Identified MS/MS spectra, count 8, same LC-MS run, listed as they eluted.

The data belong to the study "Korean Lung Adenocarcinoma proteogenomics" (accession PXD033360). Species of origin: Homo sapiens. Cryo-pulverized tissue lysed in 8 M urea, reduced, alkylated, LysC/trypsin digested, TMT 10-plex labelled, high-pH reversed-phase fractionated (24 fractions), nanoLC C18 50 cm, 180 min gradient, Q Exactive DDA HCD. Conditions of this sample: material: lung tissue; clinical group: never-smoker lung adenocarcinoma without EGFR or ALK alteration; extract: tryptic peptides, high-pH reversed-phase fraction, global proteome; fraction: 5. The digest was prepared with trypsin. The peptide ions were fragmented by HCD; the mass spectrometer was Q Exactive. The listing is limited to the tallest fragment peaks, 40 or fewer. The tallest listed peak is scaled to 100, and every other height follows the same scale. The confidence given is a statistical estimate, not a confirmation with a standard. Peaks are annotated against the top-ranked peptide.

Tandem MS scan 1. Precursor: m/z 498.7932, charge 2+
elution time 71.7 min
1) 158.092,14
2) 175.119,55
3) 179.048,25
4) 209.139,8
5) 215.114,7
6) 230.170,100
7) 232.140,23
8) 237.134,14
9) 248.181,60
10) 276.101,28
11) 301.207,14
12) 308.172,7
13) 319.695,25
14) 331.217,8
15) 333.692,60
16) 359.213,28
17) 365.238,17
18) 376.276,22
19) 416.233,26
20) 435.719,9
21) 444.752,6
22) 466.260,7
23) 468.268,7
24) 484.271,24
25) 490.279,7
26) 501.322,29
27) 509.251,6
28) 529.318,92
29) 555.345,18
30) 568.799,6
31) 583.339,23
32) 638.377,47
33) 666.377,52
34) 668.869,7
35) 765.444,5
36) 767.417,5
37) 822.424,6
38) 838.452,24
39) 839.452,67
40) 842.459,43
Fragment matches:
mz,ion
158.09,y1-NH3
175.12,y1
209.14,int(HV-CO)
215.11,y2-NH3
230.17,whole tag
232.14,y2
237.13,int(HV)
308.17,int(GLH)
331.22,a1
333.69,b4++
359.21,b1
416.23,b2
468.27,y4
490.28,parent-NH3++
501.32,a3
529.32,b3
638.38,y6
666.38,b4
765.44,b5
Ranking:
* (tmt)-EGLHVGR 0.99
Mass error: +0.3 ppm | Intensity explained: 57% | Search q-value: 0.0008 | Protein's organism: Homo sapiens

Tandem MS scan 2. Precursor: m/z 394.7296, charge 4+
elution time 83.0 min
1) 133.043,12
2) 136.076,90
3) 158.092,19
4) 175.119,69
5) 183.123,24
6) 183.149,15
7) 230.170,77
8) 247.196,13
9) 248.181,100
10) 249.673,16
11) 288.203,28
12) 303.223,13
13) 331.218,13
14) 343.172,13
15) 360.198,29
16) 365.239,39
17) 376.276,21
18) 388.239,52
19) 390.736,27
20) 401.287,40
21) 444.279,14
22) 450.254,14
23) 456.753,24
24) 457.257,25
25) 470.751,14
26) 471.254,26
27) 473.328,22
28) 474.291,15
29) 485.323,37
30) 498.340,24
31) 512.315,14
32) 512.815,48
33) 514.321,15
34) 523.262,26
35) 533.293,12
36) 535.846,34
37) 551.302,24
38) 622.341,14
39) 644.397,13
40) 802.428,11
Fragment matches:
mz,ion
136.08,imm(Y)
158.09,y1-NH3
175.12,y1
230.17,whole tag
249.67,y4++
288.20,y2
303.22,a1
331.22,b1
388.24,b2
401.29,y3
471.25,b6++
498.34,y4
533.29,b3-H2O
551.30,b3
622.34,b4
Ranking:
* (tmt)-TGYAYRHPLIR 0.99
Mass error: +0.5 ppm | Intensity explained: 46% | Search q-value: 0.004 | Protein's organism: Homo sapiens

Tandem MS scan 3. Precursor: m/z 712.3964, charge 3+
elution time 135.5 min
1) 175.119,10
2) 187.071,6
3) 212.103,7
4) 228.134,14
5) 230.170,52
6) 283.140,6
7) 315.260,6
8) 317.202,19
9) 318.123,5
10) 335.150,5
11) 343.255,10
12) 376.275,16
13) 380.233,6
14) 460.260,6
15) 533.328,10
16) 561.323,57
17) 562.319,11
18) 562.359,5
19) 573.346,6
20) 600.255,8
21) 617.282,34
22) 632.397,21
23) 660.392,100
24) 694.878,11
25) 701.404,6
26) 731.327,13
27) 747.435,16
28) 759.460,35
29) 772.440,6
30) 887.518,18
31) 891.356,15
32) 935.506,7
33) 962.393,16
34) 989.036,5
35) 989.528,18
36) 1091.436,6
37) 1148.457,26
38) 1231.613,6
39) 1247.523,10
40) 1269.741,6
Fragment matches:
mz,ion
230.17,whole tag
315.26,a1
343.26,b1
376.28,y1
562.36,y2
694.88,b7++
747.44,y4
Ranking:
* (tmt)-LWK(tmt)EEEDGQWK(tmt) 0.90
Mass error: +0.3 ppm | Intensity explained: 18% | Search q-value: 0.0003 | Protein's organism: Homo sapiens

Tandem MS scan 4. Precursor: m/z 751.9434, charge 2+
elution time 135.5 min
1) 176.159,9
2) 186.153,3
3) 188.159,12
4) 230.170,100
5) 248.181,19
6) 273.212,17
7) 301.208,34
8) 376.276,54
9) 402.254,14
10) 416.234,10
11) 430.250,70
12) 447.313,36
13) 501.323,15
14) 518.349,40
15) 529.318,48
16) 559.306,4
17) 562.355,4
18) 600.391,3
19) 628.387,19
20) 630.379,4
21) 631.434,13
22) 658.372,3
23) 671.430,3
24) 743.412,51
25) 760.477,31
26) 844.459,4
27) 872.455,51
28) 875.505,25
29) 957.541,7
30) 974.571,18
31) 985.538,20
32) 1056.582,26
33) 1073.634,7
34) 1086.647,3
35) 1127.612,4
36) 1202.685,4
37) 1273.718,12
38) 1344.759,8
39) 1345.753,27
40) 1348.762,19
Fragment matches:
mz,ion
230.17,whole tag
273.21,a1
301.21,b1
376.28,y1
402.25,a2
430.25,b2
447.31,y2
501.32,a3
518.35,y3
529.32,b3
600.39,a4
628.39,b4
631.43,y4
743.41,b5
760.48,y5
844.46,a6
872.46,b6
875.51,y6
957.54,y7-NH3
974.57,y7
985.54,b7
1056.58,b8
1073.63,y8
1127.61,b9
1202.69,y9
Ranking:
* (tmt)-AEVVDEIAAK(tmt) 0.99
Mass error: -2.3 ppm | Intensity explained: 83% | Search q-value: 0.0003 | Protein's organism: Homo sapiens

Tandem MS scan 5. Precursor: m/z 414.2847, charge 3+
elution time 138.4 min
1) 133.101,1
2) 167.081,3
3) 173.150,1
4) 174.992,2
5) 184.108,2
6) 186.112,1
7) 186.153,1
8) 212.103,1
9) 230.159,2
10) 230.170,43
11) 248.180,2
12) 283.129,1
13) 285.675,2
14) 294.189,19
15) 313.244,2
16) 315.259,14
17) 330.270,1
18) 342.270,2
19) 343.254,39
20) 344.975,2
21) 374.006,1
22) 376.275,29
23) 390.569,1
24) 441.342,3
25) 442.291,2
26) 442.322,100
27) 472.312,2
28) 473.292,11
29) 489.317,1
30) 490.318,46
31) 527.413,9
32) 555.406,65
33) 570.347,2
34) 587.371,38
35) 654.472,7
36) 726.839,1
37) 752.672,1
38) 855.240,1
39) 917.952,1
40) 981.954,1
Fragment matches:
mz,ion
184.11,int(PN-CO)
212.10,int(PN)
230.17,whole tag
285.68,y3-NH3++
294.19,y3++
315.26,a1
343.25,b1
376.28,y1
442.32,b2
473.29,y2-NH3
490.32,y2
527.41,a3
555.41,b3
570.35,y3-NH3
587.37,y3
654.47,b4
Ranking:
* (tmt)-IVLVPNK(tmt) 0.99
Mass error: +0.2 ppm | Intensity explained: 92% | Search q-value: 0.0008 | Protein's organism: Homo sapiens

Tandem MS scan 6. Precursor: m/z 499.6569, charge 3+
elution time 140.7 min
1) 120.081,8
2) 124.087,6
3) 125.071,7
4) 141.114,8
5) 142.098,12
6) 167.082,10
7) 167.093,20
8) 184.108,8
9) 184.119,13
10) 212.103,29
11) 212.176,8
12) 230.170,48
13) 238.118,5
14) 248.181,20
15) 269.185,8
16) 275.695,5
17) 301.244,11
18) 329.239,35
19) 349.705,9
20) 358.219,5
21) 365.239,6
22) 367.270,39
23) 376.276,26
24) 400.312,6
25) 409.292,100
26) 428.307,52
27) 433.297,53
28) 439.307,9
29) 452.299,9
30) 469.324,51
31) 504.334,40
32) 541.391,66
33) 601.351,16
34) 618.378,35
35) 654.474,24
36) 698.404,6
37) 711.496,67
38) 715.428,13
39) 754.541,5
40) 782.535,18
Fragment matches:
mz,ion
184.11,int(PN-CO)
212.10,int(PN)
230.17,whole tag
301.24,a1
329.24,b1
349.71,y5-NH3++
358.22,y5++
376.28,y1
400.31,a2
428.31,b2
433.30,y2
504.33,y3
541.39,b3
601.35,y4-NH3
618.38,y4
654.47,b4
698.40,y5-NH3
711.50,b5
715.43,y5
754.54,a6
782.54,b6
Ranking:
* (tmt)-VVLLGAPNAGK(tmt) 0.99
Mass error: -0.2 ppm | Intensity explained: 62% | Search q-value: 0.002 | Protein's organism: Homo sapiens

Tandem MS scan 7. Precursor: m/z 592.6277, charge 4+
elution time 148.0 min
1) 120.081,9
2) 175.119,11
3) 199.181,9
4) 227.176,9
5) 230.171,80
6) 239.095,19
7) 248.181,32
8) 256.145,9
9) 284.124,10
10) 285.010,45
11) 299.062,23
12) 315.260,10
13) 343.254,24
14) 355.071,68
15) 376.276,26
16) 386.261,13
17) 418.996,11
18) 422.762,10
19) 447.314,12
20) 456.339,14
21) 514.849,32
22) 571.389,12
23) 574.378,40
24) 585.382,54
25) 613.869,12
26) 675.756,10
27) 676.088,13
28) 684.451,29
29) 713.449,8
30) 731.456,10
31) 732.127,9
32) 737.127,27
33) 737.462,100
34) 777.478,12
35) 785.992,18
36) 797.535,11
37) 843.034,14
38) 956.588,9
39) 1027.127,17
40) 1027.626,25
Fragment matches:
mz,ion
230.17,whole tag
315.26,a1
343.25,b1
376.28,y1
456.34,b2
514.85,y5++
571.39,y6++
574.38,y3
585.38,b3
613.87,b9++
675.76,y14+++
676.09,y14+++ isotope
684.45,b4
777.48,y10-NH3++
785.99,y10++
797.54,b5
956.59,y13++
Ranking:
* (tmt)-LLEVLSGERLPK(tmt)PTK(tmt) 0.99
Mass error: -2.2 ppm | Intensity explained: 45% | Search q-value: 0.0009 | Protein's organism: Homo sapiens

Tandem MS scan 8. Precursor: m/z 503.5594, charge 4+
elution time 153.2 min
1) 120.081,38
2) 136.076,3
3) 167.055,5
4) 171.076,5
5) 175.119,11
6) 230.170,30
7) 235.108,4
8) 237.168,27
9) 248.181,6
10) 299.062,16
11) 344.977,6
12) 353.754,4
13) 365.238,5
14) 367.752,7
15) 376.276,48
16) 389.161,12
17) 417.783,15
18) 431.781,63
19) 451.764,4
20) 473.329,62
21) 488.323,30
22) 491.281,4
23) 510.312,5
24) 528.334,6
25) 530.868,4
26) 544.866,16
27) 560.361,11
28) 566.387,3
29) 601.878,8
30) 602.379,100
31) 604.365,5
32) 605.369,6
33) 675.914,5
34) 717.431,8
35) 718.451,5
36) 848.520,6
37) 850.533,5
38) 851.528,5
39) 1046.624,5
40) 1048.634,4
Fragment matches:
mz,ion
120.08,imm(F)
230.17,whole tag
237.17,y2++
367.75,b2++
376.28,y1
431.78,b3++
473.33,y2
488.32,b4++
544.87,b5++
560.36,y3
602.38,b6++
675.91,b7++
717.43,b8-H2O++
Ranking:
* (tmt)-K(tmt)FQILDFTSPK(tmt) 0.99
Mass error: -1.9 ppm | Intensity explained: 73% | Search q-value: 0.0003 | Protein's organism: Homo sapiens